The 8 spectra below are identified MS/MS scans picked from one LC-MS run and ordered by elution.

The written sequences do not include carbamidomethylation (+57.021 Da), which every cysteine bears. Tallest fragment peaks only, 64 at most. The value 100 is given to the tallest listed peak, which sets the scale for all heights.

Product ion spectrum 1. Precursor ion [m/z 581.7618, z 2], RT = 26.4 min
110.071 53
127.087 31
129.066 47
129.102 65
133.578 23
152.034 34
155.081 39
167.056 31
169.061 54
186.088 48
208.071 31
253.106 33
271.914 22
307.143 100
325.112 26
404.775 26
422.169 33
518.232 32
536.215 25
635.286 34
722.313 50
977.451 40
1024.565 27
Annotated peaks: 307.143 = y2, 422.169 = y3, 536.215 = y4, 635.286 = y5, 722.313 = y6, 977.451 = y9, 186.088 = b2, 129.102 = y1-H2O, 169.061 = b2-NH3, 127.087 = int GP-CO, 155.081 = int GP
Candidate: GQGPTSVNDCK
P(correct): 99%
Modifications: only the fixed ones
Elemental formula: C45H75N15O19S
Precursor error: +0.5 ppm
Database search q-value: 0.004
Stretches of unproven order: G1-Q2, G3-T5, C10-K11

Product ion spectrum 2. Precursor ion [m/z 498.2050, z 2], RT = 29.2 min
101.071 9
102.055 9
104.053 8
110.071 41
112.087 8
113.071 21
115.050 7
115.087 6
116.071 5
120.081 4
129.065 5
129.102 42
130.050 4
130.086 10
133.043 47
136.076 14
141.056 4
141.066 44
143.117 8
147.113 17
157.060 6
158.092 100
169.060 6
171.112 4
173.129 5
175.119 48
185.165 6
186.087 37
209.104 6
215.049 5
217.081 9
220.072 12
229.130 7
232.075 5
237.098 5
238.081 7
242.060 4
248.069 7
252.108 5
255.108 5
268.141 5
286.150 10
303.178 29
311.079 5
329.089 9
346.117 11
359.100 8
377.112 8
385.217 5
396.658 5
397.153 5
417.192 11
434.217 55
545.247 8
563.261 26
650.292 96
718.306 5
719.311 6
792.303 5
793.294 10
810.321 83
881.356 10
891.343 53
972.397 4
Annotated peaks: 175.119 = y1, 303.178 = y3, 434.217 = y4, 563.261 = y5, 650.292 = y6, 810.321 = y7, 881.356 = y8, 186.087 = b2, 346.117 = b3, 229.130 = y2-NH3, 286.150 = y3-NH3, 417.192 = y4-NH3, 545.247 = y5-H2O, 793.294 = y7-NH3, 396.658 = y7-H2O++, 397.153 = y7-NH3++, 169.060 = b2-NH3, 329.089 = b3-NH3, 158.092 = a2, 101.071 = int GA-CO, 129.065 = int GA, 217.081 = int SE, 232.075 = int AC, 248.069 = int CS, 359.100 = int CSE-H2O, 377.112 = int CSE, 102.055 = imm. E, 104.053 = imm. M, 112.087 = imm. R-NH3, 133.043 = imm. C(cam)
Candidate: NACSEMGAR
P(correct): 99%
Modifications: only the fixed ones
Elemental formula: C36H62N14O15S2
Precursor error: -0.6 ppm
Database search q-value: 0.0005
Stretches of unproven order: G7-A8

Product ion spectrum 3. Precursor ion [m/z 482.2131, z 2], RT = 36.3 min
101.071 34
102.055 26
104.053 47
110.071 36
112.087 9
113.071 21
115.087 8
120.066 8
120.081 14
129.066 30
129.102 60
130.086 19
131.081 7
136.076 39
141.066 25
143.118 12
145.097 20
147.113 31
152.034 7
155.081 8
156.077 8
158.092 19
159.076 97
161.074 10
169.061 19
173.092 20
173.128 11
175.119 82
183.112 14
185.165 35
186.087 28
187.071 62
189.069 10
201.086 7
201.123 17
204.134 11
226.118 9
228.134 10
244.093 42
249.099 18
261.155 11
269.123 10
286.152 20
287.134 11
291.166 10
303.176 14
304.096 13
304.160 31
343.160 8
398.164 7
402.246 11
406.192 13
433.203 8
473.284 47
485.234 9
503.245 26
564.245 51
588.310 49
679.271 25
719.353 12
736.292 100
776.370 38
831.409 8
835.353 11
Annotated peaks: 175.119 = y1, 304.160 = y2, 433.203 = y3, 564.245 = y4, 679.271 = y5, 736.292 = y6, 835.353 = y7, 129.066 = b2, 228.134 = b3, 158.092 = y1-NH3, 286.152 = y2-H2O, 287.134 = y2-NH3, 101.071 = a2, 304.096 = int GDM, 343.160 = int AVGD, 102.055 = imm. E, 104.053 = imm. M, 112.087 = imm. R-NH3
Candidate: GAVGDMEER
P(correct): 99%
Modifications: none
Elemental formula: C37H62N12O16S
Precursor error: -1.1 ppm
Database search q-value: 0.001
Source protein: T-complex protein 1 subunit beta (CCT2, Q940P8)
Stretches of unproven order: G1-A2

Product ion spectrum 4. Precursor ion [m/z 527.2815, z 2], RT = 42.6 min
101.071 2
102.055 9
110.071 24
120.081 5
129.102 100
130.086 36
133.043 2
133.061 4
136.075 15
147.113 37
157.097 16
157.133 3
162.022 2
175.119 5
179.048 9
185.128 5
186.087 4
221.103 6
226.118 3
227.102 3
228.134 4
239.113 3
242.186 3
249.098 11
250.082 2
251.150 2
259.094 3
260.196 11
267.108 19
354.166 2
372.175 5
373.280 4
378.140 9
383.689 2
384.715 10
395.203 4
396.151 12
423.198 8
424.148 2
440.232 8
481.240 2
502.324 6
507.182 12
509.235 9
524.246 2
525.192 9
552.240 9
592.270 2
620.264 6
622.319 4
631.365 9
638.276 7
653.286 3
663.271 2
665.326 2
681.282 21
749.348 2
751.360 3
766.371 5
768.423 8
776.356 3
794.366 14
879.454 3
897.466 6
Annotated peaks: 147.113 = y1, 260.196 = y2, 373.280 = y3, 502.324 = y4, 631.365 = y5, 768.423 = y6, 384.715 = y6++, 897.466 = y7, 157.097 = b2, 423.198 = b4, 552.240 = b5, 681.282 = b6, 794.366 = b7, 130.086 = y1-NH3, 242.186 = y2-H2O, 879.454 = y7-H2O, 440.232 = y7-H2O++, 663.271 = b6-H2O, 776.356 = b7-H2O, 129.102 = a2, 395.203 = a4, 524.246 = a5, 653.286 = a6, 766.371 = a7, 239.113 = int EH-CO, 249.098 = int EH-H2O, 259.094 = int EE, 267.108 = int EH, 354.166 = int EEL-H2O, 372.175 = int EEL, 378.140 = int EHE-H2O, 396.151 = int EHE, 509.235 = int HEEL, 525.192 = int EHEE, 102.055 = imm. E, 110.071 = imm. H
Candidate: GVEHEELLK
P(correct): 99%
Modifications: none
Elemental formula: C46H76N12O16
Precursor error: -1.7 ppm
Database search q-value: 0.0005
Stretches of unproven order: G1-V2

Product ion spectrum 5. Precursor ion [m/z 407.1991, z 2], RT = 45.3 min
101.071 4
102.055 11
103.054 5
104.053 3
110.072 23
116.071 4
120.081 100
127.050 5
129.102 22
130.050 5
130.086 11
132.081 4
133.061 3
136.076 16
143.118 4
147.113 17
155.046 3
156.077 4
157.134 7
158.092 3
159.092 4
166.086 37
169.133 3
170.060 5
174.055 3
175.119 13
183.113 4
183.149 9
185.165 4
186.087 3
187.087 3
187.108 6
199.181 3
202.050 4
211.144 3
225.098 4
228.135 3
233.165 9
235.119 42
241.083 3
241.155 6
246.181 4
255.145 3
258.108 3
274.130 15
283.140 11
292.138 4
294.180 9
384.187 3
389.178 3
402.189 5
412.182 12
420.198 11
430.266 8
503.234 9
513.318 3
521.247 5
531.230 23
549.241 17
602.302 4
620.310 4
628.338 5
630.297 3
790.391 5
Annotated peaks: 166.086 = y1, 235.119 = b2, 292.138 = b3, 420.198 = b4, 549.241 = b5, 274.130 = b3-H2O, 402.189 = b4-H2O, 531.230 = b5-H2O, 630.297 = b6-H2O, 521.247 = a5, 158.092 = int GQ-CO, 186.087 = int GQ, 258.108 = int QE, 283.140 = int PGQ, 412.182 = int PGQE, 101.071 = imm. Q, 102.055 = imm. E, 110.072 = imm. H, 120.081 = imm. F
Candidate: HPGQEVF
P(correct): 98%
Modifications: none
Elemental formula: C37H52N10O11
Precursor error: +2.4 ppm
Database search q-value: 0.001
Stretches of unproven order: H1-P2

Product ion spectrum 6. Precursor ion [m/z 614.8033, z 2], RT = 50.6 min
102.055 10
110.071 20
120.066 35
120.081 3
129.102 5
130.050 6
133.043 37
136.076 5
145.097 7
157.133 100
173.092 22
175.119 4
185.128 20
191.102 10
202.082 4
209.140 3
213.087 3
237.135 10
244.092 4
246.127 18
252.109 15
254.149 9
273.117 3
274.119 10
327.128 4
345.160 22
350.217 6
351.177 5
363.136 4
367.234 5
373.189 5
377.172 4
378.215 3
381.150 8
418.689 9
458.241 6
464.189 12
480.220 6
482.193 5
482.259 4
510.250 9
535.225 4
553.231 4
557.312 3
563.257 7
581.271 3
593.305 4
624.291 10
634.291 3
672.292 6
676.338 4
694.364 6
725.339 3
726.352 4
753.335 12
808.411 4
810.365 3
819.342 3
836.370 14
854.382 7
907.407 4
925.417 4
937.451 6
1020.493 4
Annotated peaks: 120.066 = y1, 191.102 = y2, 672.292 = y6, 185.128 = b2, 345.160 = b3, 458.241 = b4, 557.312 = b5, 694.364 = b6, 808.411 = b7, 937.451 = b8, 102.055 = y1-H2O, 173.092 = y2-H2O, 1020.493 = b9-H2O, 157.133 = a2, 209.140 = int VH-CO, 237.135 = int VH, 244.092 = int NE, 246.127 = int IC-CO, 252.109 = int HN, 274.119 = int IC, 350.217 = int IVH, 351.177 = int VHN, 373.189 = int CIV, 381.150 = int HNE, 480.220 = int VHNE, 510.250 = int CIVH, 110.071 = imm. H, 133.043 = imm. C(cam)
Candidate: AICIVHNETAT
P(correct): 99%
Modifications: only the fixed ones
Elemental formula: C51H85N15O18S
Precursor error: +0.2 ppm
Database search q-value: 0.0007
Stretches of unproven order: A1-I2

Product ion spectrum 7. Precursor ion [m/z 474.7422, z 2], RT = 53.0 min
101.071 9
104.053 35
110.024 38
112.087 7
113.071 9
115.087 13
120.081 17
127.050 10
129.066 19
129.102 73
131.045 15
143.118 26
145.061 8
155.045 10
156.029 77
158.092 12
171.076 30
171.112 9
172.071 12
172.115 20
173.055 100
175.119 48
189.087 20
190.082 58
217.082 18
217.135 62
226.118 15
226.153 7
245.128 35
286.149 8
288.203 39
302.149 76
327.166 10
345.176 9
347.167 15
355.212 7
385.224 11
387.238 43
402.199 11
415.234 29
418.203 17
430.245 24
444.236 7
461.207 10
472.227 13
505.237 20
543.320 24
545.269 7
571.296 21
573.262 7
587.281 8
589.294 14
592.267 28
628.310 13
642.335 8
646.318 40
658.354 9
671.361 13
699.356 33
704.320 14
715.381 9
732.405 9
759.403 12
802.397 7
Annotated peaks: 190.082 = y2, 732.405 = y7, 217.082 = b2, 345.176 = b3, 589.294 = b5, 646.318 = b6, 759.403 = b7, 172.071 = y2-H2O, 173.055 = y2-NH3, 587.281 = y6-NH3, 715.381 = y7-NH3, 327.166 = b3-H2O, 286.149 = b5-H2O++, 628.310 = b6-H2O, 189.087 = a2, 302.149 = int PFG, 415.234 = int PFGI, 430.245 = int KPFG, 120.081 = imm. F
Candidate: TDKPFGING
P(correct): 99%
Modifications: none
Elemental formula: C42H65N11O14
Precursor error: -1.5 ppm
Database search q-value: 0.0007
Stretches of unproven order: T1-D2, P4-F5, N8-G9

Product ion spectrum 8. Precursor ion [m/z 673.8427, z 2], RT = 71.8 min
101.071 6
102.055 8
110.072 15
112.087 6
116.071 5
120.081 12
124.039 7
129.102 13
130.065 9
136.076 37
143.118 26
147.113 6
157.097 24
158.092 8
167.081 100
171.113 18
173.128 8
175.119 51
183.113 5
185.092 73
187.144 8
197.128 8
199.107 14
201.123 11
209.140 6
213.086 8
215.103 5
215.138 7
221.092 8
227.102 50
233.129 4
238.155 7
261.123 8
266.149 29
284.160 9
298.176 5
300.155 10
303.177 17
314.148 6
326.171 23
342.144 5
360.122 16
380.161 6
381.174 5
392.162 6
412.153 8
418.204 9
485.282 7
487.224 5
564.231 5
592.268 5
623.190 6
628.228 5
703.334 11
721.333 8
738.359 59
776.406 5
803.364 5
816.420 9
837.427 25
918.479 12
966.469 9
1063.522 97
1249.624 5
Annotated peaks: 175.119 = y1, 738.359 = y6, 837.427 = y7, 966.469 = y8, 1063.522 = y9, 1249.624 = y11, 185.092 = b2, 284.160 = b3, 158.092 = y1-NH3, 721.333 = y6-NH3, 167.081 = b2-H2O, 266.149 = b3-H2O, 157.097 = a2, 197.128 = int VP, 199.107 = int PE-CO, 227.102 = int PE, 233.129 = int PY-CO, 261.123 = int PY, 326.171 = int VPE, 392.162 = int PYM, 102.055 = imm. E, 112.087 = imm. R-NH3, 136.076 = imm. Y
Candidate: PSVPEVPYMTAR
P(correct): 99%
Modifications: none
Elemental formula: C60H95N15O18S
Precursor error: +0.6 ppm
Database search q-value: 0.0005
Stretches of unproven order: P7-A11

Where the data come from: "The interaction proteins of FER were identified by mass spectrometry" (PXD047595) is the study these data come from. The material is from Arabidopsis thaliana. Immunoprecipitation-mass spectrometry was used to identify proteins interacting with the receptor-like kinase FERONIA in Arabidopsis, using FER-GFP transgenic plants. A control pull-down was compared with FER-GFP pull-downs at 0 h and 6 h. Digestion was done with trypsin. Acquired on Q Exactive Plus with HCD.